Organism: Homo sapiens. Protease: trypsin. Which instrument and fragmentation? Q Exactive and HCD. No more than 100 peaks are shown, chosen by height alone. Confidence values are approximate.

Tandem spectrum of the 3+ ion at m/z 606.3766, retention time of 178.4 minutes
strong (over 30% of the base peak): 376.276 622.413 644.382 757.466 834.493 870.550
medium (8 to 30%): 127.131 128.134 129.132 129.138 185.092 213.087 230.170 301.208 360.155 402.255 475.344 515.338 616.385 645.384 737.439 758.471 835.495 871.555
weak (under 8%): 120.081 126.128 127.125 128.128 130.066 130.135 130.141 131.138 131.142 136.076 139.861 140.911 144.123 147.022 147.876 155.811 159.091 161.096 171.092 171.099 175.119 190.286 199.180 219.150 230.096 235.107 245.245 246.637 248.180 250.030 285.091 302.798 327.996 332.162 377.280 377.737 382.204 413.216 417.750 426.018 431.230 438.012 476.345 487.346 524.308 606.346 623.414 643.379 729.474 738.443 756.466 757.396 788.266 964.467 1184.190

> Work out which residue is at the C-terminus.
K, lysine.

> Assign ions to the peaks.
y1	376.276
y2	475.344
y3	622.413
y4	737.439
y5	834.493
y5^2	417.750
b1	301.208
b2	402.255
b3	515.338
b4	644.382
b5	757.466
b6	870.550
y9-17^2	643.379
a3	487.346
a4	616.385
a5	729.474
int. PD-28	185.092
int. PD	213.087
int. PDF	360.155
imm F	120.081
whole tag	230.170
reporter ion	126.128
reporter ion	127.125
reporter ion	127.131
reporter ion	128.128
reporter ion	128.134
reporter ion	129.132
reporter ion	129.138
reporter ion	130.135
reporter ion	130.141
reporter ion	131.138
reporter ion	131.142
y1 iso1	377.280
y2 iso1	476.345
y3 iso1	623.414
b4 iso1	645.384
y4 iso1	738.443
b5 iso1	758.471
y5 iso1	835.495
b6 iso1	871.555

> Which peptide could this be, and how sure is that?
(tmt)-ATLEILIPDFVK(tmt) (prob. 0.99)

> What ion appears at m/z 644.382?
That peak, m/z 644.382, is b4: the first 4 residues (ATLE), charge 1+.

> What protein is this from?
Microprocessor complex subunit DGCR8 (DGCR8, Q8WYQ5), residues 571 to 582.

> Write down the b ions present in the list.
b1, b2, b3, b4, b5 and b6.

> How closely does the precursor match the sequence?
A theoretical m/z of 606.3778 puts the error at -2.0 ppm.